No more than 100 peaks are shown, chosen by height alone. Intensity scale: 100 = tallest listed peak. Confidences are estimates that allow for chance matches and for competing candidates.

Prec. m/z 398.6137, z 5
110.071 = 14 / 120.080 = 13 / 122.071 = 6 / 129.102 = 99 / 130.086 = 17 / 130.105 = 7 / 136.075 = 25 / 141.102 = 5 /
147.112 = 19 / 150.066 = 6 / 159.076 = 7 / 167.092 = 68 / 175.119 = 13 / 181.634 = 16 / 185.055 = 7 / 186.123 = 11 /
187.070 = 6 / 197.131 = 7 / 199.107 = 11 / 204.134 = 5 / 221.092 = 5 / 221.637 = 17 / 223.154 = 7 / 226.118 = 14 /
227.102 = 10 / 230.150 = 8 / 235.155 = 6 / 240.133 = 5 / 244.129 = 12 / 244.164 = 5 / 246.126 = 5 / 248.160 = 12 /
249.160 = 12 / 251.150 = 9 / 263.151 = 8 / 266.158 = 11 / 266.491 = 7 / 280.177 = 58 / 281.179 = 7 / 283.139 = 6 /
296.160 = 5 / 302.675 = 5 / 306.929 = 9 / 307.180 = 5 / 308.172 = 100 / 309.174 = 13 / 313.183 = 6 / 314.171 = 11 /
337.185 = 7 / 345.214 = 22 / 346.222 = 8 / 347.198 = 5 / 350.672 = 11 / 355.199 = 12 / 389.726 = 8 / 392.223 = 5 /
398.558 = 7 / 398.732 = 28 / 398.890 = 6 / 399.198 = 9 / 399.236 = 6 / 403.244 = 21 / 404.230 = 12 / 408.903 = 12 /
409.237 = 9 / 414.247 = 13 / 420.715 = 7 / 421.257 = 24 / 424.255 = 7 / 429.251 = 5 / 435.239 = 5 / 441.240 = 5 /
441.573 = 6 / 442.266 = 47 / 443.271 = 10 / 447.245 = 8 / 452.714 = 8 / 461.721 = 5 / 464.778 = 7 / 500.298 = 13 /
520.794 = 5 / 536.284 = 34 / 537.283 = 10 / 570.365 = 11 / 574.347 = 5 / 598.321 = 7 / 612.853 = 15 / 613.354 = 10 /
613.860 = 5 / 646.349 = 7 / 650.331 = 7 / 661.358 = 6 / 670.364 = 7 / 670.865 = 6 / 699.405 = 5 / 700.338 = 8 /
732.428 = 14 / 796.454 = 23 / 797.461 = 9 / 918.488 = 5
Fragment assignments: imm. H = 110.071; y1-H2O = 129.102; y1-NH3 = 130.086; y1-H2O isotope = 130.105; y1 = 147.112; a1 = 167.092; internal GK = 186.123; internal PT = 199.107; y4++ = 221.637; internal PE = 227.102; y2-H2O = 230.150; internal KD = 244.129; y2 = 248.160; y7+++ = 266.158; y7+++ isotope = 266.491; a2 = 280.177; a2 isotope = 281.179; internal PPT = 296.160; b2 = 308.172; b2 isotope = 309.174; internal KPE-H2O = 337.185; y3 = 345.214; y9+++ = 347.198; internal KPE = 355.199; y7-H2O++ = 389.726; b3-H2O = 403.244; y11+++ = 408.903; y11+++ isotope = 409.237; b3 = 421.257; y4-H2O = 424.255; y4 = 442.266; y4 isotope = 443.271; y12+++ = 447.245; b4 = 536.284; b4 isotope = 537.283; y5 = 570.365; y11++ = 612.853; y11++ isotope = 613.354; y11++ 2nd isotope = 613.860; b5 = 650.331; y12-H2O++ = 661.358; y12++ = 670.364; y12++ isotope = 670.865; y6 = 699.405; y7 = 796.454; y7 isotope = 797.461
Proposed sequence: (cam)-HLLDNDGKDKPEKPPTK
Match confidence: 50%
Alternatives: H(cam)LLDNDGKDKPEKPPTK - 25%
The fragments leave the site open.
Neutral mass: 1988.032 Da

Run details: Derived from Mus musculus. The sample: material: keratinocytes; genotype: Cre-inducible TurboID-MAP3K1 transgenic. Peptides were produced with trypsin as the protease. Run on Orbitrap Eclipse, fragmented with HCD.